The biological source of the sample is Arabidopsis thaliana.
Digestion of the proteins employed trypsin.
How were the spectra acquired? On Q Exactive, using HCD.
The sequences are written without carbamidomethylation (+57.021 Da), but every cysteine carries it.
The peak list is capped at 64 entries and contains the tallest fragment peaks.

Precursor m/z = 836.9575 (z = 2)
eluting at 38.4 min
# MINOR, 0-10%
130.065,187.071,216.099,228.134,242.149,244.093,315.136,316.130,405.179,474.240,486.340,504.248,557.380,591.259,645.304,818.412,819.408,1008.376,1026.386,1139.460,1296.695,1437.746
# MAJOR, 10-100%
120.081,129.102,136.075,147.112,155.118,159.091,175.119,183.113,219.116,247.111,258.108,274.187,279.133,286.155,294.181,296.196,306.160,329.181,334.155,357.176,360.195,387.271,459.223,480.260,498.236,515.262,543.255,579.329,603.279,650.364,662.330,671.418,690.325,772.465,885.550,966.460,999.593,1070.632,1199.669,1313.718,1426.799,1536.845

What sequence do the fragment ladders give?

The uncharged mass of the precursor at m/z 836.9575 (2+) is 1671.900 Da.

The y-ion series, read from the C-terminus, with a start of 19.018 (water plus a proton):
y1 175.119: +156.101 = R
y2 274.187: +99.068 = V
y3 387.271: +113.084 = L/I
y4 486.340: +99.069 = V
y5 557.380: +71.040 = A
y6 671.418: +114.038 = N
y7 772.465: +101.047 = T
y8 885.550: +113.085 = L/I
y9 999.593: +114.043 = N
y10 1070.632: +71.039 = A
y11 1199.669: +129.037 = E
y12 1313.718: +114.049 = N
y13 1426.799: +113.081 = L/I
From the final y ion to the whole peptide (MH+): 246.11 = perhaps M(+15.99) + V (order unknown)

b ladder, starting at 1.007 for a proton, read from the N-terminus:
b2 247.111: +246.104 = perhaps M(+15.99) + V (order unknown)
b3 360.195: +113.084 = L/I
b4 474.240: +114.045 = N
b5 603.279: +129.039 = E

That gives (246.104 Da)LNEANLTNAVLVR; these steps do not settle the rest. I and L are not distinguished.

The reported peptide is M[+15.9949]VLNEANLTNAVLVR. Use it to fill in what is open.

M[+15.9949]V accounts for the 246.104 gap (calc. 246.104).
The whole peptide comes to 1671.898 Da, against 1671.900 measured.

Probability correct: 0.99
Peak annotations:
a2 219.116
y12 1313.718
y10 1070.632
b2 247.111
b3 360.195
y9 999.593
internal-LNE 357.176
y7 772.465
y13 1426.799
y11 1199.669
y3 387.271
y1 175.119
y8 885.550
internal-NLT 329.181
y6 671.418
b5 603.279
b3-64 296.196
b2-64 183.113
y2 274.187
y12-17 1296.695
internal-LN 228.134
y4 486.340
b4 474.240
internal-TN 216.099
y5 557.380
internal-NE 244.093